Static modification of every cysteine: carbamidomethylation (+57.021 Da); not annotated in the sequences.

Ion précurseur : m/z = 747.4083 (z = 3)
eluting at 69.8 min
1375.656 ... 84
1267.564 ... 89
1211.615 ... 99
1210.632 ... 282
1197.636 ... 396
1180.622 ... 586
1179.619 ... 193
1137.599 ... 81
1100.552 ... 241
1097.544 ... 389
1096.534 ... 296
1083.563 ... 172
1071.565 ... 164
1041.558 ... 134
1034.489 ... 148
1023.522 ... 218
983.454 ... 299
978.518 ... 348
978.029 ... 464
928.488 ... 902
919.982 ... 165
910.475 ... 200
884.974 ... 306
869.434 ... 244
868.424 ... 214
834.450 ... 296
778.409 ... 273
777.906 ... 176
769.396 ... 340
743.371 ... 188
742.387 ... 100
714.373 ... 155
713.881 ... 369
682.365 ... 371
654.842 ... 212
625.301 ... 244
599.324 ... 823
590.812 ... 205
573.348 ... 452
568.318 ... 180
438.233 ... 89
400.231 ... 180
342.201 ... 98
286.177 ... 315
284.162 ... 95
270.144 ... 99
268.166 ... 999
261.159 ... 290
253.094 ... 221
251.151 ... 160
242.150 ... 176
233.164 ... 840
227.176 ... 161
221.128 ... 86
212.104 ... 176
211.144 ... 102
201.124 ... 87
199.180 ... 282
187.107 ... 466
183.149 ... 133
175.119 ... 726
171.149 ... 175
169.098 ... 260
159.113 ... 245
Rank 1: none found
Measured neutral mass: 2239.203 Da

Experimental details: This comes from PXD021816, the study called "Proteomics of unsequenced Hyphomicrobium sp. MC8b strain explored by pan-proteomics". This sample is of Hyphomicrobium sp. MC8b origin. Peptides were generated by digestion with trypsin. Measured on Q Exactive HF.